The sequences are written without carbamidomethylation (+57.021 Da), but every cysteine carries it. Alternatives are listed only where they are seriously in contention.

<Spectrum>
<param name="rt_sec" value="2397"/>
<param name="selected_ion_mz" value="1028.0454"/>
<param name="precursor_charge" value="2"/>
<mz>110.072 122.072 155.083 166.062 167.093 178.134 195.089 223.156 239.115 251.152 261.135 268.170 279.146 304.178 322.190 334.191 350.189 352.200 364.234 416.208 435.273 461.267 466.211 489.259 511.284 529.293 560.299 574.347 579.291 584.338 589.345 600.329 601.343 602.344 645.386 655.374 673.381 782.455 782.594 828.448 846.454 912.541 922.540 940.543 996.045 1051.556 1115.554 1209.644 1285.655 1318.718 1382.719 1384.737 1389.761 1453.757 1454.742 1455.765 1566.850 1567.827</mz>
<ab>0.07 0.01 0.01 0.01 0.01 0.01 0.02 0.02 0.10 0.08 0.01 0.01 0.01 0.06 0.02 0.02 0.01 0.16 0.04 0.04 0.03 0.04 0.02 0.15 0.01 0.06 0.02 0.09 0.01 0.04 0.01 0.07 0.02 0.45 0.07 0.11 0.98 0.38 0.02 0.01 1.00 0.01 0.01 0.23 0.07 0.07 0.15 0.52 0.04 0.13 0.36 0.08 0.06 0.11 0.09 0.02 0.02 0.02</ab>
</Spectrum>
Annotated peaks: y4 466.21 | y5 579.29 | y8 846.45 | y11 1115.55 | y13 1285.66 | y14 1382.72 | y15 1453.76 | y16 1566.85 | b2 239.12 | b3 352.20 | b4 489.26 | b5 602.34 | b6 673.38 | b9 940.54 | b12 1209.64 | y8-CH4SO 782.46 | y8-H2O 828.45 | y11-CH4SO 1051.56 | y14-CH4SO 1318.72 | y15-CH4SO 1389.76 | b3-H2O 334.19 | b5-H2O 584.34 | b6-H2O 655.37 | b9-H2O 922.54 | a4 461.27 | a5 574.35 | a6 645.39 | a9 912.54 | precursor-CH4SO^2+ 996.05 | int. PG 155.08 | int. HI-CO 223.16 | int. HI 251.15 | int. HLA 322.19 | int. IHL 364.23 | int. IHLA 435.27 | Imm-H 110.07
Best match: THIHLAPGLPGDPGIISGM(+15.99)R - very high, 99%
Mods: oxidation on M19
Molecular formula: C90H147N27O26S
Precursor mass error: +1.5 ppm
Share of listed intensity explained: 90%
Cleavages seen: 10 of 19
Source protein: tRNA 2'-phosphotransferase 1 (TRPT1, Q86TN4)
Position in protein: 151-170
Neutral mass: 2054.076 Da
Residues the ladder does not order: T1-H2, G8-L9, P10-D12, P13-I15, S17-R20

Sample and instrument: The sample analysed here came from Homo sapiens. Peptides were produced with trypsin as the protease. Dissociation method: HCD.